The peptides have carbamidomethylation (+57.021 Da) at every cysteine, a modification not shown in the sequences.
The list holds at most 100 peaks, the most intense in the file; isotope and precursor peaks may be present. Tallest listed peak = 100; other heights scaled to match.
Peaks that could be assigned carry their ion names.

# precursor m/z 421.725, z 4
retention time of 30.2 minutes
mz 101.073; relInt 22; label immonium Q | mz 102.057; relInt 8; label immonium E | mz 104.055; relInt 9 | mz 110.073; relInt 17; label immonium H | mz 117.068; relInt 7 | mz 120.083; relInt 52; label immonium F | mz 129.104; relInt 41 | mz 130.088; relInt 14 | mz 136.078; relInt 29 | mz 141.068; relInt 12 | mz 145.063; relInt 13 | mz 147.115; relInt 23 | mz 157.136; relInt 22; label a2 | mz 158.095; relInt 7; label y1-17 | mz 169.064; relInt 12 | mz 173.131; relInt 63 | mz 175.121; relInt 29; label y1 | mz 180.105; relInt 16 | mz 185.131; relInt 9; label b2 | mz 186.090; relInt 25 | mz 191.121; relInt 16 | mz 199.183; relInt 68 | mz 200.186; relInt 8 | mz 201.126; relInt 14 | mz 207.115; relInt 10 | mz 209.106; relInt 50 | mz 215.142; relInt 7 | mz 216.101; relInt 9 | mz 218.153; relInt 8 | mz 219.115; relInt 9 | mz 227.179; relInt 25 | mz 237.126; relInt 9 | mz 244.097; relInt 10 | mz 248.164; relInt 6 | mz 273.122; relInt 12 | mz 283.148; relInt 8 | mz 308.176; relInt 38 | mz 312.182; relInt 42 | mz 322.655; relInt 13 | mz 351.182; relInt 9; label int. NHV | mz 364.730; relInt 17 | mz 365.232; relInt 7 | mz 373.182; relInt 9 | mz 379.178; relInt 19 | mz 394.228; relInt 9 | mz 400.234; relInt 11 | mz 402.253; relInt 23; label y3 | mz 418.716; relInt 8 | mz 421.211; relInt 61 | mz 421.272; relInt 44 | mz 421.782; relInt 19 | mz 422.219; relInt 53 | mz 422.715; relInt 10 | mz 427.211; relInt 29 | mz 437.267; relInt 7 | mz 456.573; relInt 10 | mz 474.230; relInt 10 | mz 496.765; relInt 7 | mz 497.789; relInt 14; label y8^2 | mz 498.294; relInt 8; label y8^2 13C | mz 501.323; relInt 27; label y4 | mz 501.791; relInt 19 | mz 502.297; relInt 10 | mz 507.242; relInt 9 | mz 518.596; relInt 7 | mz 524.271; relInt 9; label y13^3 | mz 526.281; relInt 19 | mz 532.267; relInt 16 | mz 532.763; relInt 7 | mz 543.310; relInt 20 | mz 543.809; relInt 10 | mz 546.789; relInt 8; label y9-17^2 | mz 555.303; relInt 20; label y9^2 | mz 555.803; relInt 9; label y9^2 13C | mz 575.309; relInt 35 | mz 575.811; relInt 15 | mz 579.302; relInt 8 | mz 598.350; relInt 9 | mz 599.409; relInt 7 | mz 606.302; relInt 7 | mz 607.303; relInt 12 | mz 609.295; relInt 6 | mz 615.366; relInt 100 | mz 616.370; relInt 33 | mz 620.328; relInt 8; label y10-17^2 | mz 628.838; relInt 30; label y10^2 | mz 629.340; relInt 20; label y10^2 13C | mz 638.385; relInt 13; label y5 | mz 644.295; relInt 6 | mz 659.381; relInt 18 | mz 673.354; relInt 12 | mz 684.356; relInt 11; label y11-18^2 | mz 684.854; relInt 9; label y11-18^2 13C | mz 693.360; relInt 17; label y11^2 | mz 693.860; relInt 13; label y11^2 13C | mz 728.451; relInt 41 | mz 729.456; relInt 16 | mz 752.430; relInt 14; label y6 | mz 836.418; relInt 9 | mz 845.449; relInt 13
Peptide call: IANEFDNKNHVQVR
Assignment confidence: confident
Mods: none
Intensity explained: 23%
Backbone bonds with an ion: 11 of 13
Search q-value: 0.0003
Order not fixed by the main ion series: N7-K8, Q12-V13

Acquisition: Conditions of this sample: material: bacterial cells; medium: meat simulation medium; time: exponential growth phase. Peptides were generated by digestion with trypsin. Fragmentation: HCD; instrument: Q Exactive HF-X.